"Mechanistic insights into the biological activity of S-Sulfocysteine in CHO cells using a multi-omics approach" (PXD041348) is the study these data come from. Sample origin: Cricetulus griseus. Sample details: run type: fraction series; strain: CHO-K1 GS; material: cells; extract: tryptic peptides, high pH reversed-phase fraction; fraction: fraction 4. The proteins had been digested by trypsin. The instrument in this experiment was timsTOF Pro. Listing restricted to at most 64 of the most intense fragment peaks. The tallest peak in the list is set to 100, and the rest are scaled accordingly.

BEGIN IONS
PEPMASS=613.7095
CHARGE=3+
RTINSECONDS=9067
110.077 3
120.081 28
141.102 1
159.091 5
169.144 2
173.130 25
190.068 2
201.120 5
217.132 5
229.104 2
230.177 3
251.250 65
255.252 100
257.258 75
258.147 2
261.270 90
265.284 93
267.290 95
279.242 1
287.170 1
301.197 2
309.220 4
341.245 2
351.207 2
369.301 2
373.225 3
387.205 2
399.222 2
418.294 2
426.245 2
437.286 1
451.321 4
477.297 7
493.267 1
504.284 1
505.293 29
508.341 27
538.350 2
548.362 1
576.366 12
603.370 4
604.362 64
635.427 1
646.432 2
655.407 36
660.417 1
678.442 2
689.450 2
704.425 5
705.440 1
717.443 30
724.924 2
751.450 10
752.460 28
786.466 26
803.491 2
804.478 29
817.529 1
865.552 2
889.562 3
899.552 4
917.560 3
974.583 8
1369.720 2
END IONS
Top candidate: (+304.21)-AEVISLGLPFGK(+304.21)
Certainty: 99%
Other possibilities: none close
Calculated monoisotopic mass: 1838.1163 Da
Precursor error: -5.2 ppm
Intensity explained: 35%
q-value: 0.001
Precursor neutral mass: 1838.107 Da
Termini: one end was not made by the enzyme
Residues whose order the peaks leave open: A1-E2
Assigned peaks: 451.321 y1, 508.341 y2, 655.407 y3, 752.460 y4, 865.552 y5, 505.293 b2, 604.362 b3, 717.443 b4, 804.478 b5, 917.560 b6, 974.583 b7, 786.466 b5-H2O, 899.552 b6-H2O, 477.297 a2, 576.366 a3, 689.450 a4, 889.562 a6, 258.147 int(SLG), 120.081 imm(F)